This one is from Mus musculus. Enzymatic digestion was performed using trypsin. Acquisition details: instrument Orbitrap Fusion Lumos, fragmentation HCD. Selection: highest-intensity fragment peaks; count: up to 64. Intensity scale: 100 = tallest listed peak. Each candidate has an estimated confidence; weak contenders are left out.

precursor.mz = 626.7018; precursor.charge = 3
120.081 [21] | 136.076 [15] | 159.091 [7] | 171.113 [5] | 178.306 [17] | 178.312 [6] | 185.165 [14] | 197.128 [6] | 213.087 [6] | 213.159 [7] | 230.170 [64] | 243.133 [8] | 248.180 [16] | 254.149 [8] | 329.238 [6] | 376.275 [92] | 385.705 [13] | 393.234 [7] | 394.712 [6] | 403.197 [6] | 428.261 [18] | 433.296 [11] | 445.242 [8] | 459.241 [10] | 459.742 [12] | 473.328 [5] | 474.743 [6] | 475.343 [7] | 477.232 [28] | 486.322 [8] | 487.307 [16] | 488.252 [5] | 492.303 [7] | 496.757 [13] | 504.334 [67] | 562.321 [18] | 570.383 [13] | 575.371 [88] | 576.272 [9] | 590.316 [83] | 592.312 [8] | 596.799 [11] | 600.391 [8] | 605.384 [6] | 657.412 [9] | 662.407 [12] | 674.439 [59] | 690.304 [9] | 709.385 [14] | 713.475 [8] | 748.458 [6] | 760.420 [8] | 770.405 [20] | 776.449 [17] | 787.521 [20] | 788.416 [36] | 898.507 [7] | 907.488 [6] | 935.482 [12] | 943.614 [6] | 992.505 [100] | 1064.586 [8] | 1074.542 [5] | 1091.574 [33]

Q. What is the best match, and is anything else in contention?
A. (+229.16)-SC(+57.02)LPTFGVIVAQK(+229.16) (confidence 99%)

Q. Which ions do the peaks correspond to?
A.
376.275 → y1
504.334 → y2
575.371 → y3
674.439 → y4
787.521 → y5
943.614 → y7
477.232 → b2
590.316 → b3
788.416 → b5
935.482 → b6
992.505 → b7
1091.574 → b8
486.322 → y2-H2O
487.307 → y2-NH3
657.412 → y4-NH3
770.405 → b5-H2O
562.321 → a3
760.420 → a5
907.488 → a6
171.113 → internal-VA
185.165 → internal-VI-CO
213.159 → internal-VI
403.197 → internal-PTFG
120.081 → imm F
230.170 → whole tag

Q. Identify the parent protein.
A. Peroxisomal multifunctional enzyme type 2 (Hsd17b4, P51660), residues 371 to 383.

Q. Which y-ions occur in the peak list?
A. y1, y2, y3, y4, y5 and y7.